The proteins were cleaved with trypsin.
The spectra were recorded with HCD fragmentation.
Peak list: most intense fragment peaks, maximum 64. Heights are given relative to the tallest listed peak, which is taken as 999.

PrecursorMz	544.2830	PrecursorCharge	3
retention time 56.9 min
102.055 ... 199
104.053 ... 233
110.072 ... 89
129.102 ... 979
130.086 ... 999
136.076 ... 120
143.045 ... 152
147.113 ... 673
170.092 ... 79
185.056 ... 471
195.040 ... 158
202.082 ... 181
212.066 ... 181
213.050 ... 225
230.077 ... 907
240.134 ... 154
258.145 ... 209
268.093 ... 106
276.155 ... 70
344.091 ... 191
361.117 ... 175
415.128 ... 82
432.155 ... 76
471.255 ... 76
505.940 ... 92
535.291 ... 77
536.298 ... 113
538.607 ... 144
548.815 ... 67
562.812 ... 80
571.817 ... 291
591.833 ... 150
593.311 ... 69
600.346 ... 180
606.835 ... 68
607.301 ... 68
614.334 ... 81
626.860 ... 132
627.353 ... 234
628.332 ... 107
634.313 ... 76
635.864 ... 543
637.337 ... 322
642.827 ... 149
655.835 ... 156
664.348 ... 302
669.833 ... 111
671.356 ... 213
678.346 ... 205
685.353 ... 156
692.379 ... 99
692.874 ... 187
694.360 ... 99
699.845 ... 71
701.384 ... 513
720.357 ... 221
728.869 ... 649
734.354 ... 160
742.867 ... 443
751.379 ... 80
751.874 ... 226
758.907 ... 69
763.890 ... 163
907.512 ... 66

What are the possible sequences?
DNMALQRVREAAEK [99%]

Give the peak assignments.
mz,ion
102.055,imm E
104.053,imm M
129.102,y1-H2O
130.086,y1-NH3
147.113,y1
202.082,a2
212.066,b2-H2O
213.050,b2-NH3
230.077,b2
258.145,y2-H2O
276.155,y2
344.091,b3-NH3
361.117,b3
415.128,b4-NH3
432.155,b4
505.940,y13+++
535.291,y9-NH3++
538.607,precursor-NH3+++
591.833,y10-NH3++
600.346,y10++
626.860,y11-H2O++
627.353,y11-NH3++
634.313,b11-NH3++
635.864,y11++
642.827,b11++
669.833,b12-NH3++
678.346,b12++
692.379,y12-H2O++
692.874,y12-NH3++
701.384,y12++
734.354,b13-NH3++
742.867,b13++